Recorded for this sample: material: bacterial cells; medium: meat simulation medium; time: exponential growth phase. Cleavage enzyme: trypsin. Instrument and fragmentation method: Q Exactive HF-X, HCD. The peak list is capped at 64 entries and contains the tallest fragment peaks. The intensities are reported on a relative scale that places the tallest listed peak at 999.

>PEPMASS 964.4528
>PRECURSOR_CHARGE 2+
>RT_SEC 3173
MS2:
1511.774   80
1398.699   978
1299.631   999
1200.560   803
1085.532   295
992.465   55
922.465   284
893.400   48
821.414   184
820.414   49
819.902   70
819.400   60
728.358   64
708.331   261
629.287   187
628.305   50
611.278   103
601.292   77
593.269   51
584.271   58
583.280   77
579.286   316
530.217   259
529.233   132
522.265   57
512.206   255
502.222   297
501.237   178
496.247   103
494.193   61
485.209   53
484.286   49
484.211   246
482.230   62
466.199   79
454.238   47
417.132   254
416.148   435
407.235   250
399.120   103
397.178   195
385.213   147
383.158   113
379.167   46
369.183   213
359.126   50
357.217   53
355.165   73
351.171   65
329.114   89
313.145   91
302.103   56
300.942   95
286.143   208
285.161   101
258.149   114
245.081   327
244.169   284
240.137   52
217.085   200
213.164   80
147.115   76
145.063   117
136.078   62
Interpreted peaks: 136.078: imm Y, 147.115: y1, 213.164: internal IV, 217.085: a2, 244.169: y2, 245.081: b2, 286.143: internal N[Deamidated]GI, 302.103: internal EN[Deamidated]G, 385.213: internal N[Deamidated]GIV, 399.120: b4-H2O, 407.235: y3, 417.132: b4, 502.222: a5, 512.206: b5-H2O, 522.265: y4, 530.217: b5, 579.286: y5, 601.292: a6, 611.278: b6-H2O, 629.287: b6, 708.331: y6, 728.358: b7, 821.414: y7, 922.465: y8, 1085.532: y9, 1200.560: y10, 1299.631: y11, 1398.699: y12, 1511.774: y13
Peptide candidates:
1. DEN[Deamidated]GIVVDYTIEGDYPK	0.55
Measured neutral mass: 1926.891 Da